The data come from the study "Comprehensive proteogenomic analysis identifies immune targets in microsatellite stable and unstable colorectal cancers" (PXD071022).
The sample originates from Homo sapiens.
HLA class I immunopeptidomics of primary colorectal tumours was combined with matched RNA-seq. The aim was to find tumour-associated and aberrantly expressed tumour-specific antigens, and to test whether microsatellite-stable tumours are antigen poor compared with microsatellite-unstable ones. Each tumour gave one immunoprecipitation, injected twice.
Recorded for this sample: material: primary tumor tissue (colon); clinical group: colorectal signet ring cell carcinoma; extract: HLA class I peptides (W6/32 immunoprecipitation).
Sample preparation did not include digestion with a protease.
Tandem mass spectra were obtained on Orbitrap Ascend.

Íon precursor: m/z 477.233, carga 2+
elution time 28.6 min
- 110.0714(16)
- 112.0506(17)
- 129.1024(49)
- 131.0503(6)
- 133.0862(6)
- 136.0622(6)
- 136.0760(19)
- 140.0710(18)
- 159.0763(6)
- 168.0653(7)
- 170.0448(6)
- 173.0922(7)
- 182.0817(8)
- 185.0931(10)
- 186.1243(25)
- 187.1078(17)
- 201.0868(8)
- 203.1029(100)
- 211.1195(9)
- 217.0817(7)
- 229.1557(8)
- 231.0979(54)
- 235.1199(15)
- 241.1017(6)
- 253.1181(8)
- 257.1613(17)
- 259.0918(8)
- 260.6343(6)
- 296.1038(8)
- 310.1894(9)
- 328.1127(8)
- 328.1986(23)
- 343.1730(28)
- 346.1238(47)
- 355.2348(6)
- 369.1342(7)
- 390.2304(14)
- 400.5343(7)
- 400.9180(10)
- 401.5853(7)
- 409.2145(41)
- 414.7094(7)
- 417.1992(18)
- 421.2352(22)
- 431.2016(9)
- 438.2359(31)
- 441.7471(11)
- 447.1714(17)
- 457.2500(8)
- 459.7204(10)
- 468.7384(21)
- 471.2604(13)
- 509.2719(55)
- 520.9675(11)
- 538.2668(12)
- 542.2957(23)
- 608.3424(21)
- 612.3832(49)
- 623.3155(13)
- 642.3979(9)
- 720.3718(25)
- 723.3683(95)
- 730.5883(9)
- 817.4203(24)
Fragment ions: 203.1029 [a2], 723.3683 [y7], 509.2719 [y5], 231.0979 [b2], 346.1238 [b3], 438.2359 [y4], 328.1986 [AGKA internal], 608.3424 [y6], 136.0760 [imm. Y], 257.1613 [AGK internal], 182.0817 [y1], 328.1127 [b3-H2O], 253.1181 [y2]
Possible identities:
1) TEDVAGKAY	firm
Modified residues: none
Formula: C41H64N10O16
Calculated mass: 952.4502 Da
Intensity explained: 41%
Bonds covered: 6 of 8
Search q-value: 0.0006
Protein's organism: Homo sapiens
Residues the ladder does not order: T1-E2, G6-K7